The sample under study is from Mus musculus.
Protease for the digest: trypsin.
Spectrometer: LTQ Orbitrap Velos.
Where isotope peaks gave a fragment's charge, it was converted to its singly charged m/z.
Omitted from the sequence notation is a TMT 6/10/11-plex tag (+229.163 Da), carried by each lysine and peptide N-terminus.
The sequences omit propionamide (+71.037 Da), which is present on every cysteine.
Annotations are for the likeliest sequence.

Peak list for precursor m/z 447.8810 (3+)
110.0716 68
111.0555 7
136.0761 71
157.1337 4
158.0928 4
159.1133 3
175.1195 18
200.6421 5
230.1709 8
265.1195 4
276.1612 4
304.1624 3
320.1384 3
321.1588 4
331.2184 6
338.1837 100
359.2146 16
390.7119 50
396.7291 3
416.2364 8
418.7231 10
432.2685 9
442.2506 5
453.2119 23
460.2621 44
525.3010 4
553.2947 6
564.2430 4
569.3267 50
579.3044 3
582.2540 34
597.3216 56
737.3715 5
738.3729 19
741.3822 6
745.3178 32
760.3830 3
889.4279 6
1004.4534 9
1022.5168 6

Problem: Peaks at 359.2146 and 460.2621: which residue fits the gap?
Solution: Difference 101.0475, in line with threonine (T) (residue mass 101.0477).

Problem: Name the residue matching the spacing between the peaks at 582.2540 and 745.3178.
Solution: Gap of 163.0638 observed, consistent with residue mass 163.0633 for tyrosine (Y).

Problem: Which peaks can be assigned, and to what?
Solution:
m/z 175.1195: y1 +R
m/z 338.1837: y2 +Y
m/z 453.2119: y3 +N[Deamidated]
m/z 582.2540: y4 +E
m/z 745.3178: y5 +Y
m/z 359.2146: b1 +E
m/z 460.2621: b2 +T
m/z 597.3216: b3 +H
m/z 760.3830: b4 +Y
m/z 889.4279: b5 +E
m/z 1004.4534: b6 +N[Deamidated]
m/z 158.0928: y1-NH3
m/z 321.1588: y2-NH3
m/z 564.2430: y4-H2O
m/z 442.2506: b2-H2O
m/z 331.2184: a1
m/z 432.2685: a2
m/z 569.3267: a3
m/z 110.0716: imm H
m/z 136.0761: imm Y
m/z 230.1709: whole tag

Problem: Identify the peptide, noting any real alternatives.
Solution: {"ETHYEN[Deamidated]YR": "confident, 99%"}

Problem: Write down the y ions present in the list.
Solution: y1, y2, y3, y4 and y5.

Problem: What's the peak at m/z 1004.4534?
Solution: m/z 1004.4534: b6, the first 6 residues (ETHYEN), charge 1+.